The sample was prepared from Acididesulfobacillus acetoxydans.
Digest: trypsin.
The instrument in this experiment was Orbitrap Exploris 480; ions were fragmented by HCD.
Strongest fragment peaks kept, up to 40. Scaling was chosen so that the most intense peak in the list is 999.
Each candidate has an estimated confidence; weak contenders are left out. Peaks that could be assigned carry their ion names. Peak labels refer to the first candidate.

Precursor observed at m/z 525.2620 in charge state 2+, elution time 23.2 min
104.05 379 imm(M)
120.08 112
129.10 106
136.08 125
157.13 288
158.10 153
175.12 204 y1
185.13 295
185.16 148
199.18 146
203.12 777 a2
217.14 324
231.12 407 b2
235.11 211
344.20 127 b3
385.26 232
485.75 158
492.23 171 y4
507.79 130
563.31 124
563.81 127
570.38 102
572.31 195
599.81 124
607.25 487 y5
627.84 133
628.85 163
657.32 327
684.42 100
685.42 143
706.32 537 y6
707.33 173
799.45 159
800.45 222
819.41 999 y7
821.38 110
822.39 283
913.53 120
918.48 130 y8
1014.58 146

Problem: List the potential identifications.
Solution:
#1 MVLVDEMGR: very strong
Looks chimeric with: LAMIETLDNGKPIR, 3+, precursor 524.30. Ions: 185.13 [b2]; 385.26 [y3]; 570.38 [y5]; 684.42 [y6]; 799.45 [y7]